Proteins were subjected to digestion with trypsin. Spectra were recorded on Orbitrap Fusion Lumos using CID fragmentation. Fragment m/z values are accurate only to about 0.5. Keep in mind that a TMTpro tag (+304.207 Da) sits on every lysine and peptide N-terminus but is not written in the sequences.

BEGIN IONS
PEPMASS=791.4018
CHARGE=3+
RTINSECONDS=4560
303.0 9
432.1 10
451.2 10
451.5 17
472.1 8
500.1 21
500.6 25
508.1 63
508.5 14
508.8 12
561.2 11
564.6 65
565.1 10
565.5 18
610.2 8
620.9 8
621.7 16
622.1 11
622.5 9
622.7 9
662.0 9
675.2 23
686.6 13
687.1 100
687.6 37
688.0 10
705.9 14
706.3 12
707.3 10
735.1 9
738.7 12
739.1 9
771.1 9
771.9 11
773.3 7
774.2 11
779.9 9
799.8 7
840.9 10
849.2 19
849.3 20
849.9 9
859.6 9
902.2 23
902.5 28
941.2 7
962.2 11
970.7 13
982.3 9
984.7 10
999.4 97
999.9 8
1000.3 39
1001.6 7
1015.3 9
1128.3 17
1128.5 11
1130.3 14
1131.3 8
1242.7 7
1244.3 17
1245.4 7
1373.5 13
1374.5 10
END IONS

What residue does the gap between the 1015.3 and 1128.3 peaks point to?
Observed 113.0, residue mass 113.1, matched to leucine or isoleucine (L/I).

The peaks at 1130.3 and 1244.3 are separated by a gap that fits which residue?
Peak-to-peak difference 114.0; matches asparagine (N), residue mass 114.0.

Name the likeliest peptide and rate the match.
SAFYEILNMPNLNEEQR
Confidence: almost certain

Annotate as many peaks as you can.
687.1 → b9²⁺
999.4 → y8
564.6 → b7²⁺
508.1 → b6²⁺
902.2 → y7 or b5
675.2 → y5
500.1 → y8²⁺
849.3 → b12²⁺
451.5 → y7²⁺ or b5²⁺
1128.3 → b7
1244.3 → y10
621.7 → b8²⁺
1130.3 → y9
1373.5 → b9
970.7 → b14²⁺
561.2 → y4
1374.5 → b9 13C
432.1 → y3
771.1 → y6-NH3
303.0 → y2
1015.3 → b6
610.2 → b3
1131.3 → y9 13C
773.3 → b4
1242.7 → b8
1245.4 → y10 13C